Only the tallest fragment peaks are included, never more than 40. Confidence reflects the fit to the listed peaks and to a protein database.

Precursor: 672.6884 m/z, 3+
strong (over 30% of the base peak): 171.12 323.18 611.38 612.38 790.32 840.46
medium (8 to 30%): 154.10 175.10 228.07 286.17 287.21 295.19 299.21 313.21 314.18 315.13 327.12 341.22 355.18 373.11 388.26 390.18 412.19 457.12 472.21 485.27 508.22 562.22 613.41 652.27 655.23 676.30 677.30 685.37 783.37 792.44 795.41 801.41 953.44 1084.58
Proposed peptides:
#1 IDGETALTMMLNDPLLIR - highly likely, 90%
Formula: C87H150N22O28S2; Theoretical neutral mass: 2015.0431 Da; Matched intensity: 33%; Bond coverage: 6 of 17; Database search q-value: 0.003; From protein: Nitrogenase-associated protein (Tery_3773, Q10Y53); Location: 74-91; Measured neutral mass: 2015.043 Da; Order not fixed by the main ion series: I1-G3, E4-M9, N12-D13, P14-I17
Peaks accounted for: {"y1": 175.10, "y5": 611.38, "y7": 840.46, "y8": 953.44, "y9": 1084.58, "b3": 286.17, "y14-H2O++": 792.44, "b8-H2O": 783.37, "b8 or y14++": 801.41, "y5 isotope": 612.38}

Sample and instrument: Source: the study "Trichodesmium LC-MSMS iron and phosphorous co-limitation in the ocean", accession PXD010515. The sample under study is from Trichodesmium erythraeum IMS101. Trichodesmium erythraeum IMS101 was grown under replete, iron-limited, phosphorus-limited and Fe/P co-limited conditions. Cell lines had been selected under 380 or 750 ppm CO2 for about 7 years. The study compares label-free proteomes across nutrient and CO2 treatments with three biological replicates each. Experimental condition: strain: IMS101. The protease here was trypsin. Measured on Orbitrap Fusion. Fragment masses are of low resolution, good to about 0.5 m/z.